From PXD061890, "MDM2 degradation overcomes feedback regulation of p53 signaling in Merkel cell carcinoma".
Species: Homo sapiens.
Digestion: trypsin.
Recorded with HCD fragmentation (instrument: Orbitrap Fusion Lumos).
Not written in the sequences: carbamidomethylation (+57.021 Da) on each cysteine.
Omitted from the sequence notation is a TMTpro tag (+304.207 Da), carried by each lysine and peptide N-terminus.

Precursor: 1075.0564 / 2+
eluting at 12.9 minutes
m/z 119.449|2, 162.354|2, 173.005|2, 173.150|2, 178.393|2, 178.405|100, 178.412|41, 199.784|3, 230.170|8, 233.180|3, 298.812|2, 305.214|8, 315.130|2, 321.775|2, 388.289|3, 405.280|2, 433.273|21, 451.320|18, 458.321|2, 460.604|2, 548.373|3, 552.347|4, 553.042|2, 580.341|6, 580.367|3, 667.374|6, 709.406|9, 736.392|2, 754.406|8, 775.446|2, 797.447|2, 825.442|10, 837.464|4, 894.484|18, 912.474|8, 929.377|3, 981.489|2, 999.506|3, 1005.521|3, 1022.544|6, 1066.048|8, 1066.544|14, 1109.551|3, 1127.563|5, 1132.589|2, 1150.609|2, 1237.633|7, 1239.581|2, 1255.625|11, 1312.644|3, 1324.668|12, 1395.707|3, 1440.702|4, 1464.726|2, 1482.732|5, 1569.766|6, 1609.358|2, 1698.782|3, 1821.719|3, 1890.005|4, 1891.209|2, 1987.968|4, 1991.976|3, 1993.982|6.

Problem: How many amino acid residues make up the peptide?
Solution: 14 residues in total.

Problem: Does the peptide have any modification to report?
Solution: No, none to report.

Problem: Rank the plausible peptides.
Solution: QFSSASSQQGQEEK (near certain)

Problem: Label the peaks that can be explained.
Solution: 305.214 -> tag ion, 315.130 -> internal GQE, 405.280 -> a1, 433.273 -> b1, 451.320 -> y1, 552.347 -> a2, 580.341 -> b2, 580.367 -> y2, 667.374 -> b3, 709.406 -> y3, 736.392 -> b4-H2O, 754.406 -> b4, 797.447 -> a5, 825.442 -> b5, 837.464 -> y4, 894.484 -> y5, 912.474 -> b6, 981.489 -> b7-H2O, 999.506 -> b7, 1005.521 -> y6-NH3, 1022.544 -> y6, 1066.048 -> prec-H2O^2+, 1066.544 -> prec-NH3^2+, 1109.551 -> b8-H2O, 1127.563 -> b8, 1132.589 -> y7-H2O, 1150.609 -> y7, 1237.633 -> y8, 1255.625 -> b9, 1312.644 -> b10, 1324.668 -> y9, 1395.707 -> y10, 1440.702 -> b11, 1464.726 -> y11-H2O, 1482.732 -> y11, 1698.782 -> b13

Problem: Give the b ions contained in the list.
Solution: b1, b2, b3, b4, b5, b6, b7, b8, b9, b10, b11 and b13.

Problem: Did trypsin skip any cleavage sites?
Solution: None present.

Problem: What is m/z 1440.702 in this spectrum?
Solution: It is b11 at m/z 1440.702: the first 11 residues (QFSSASSQQGQ), charge 1+.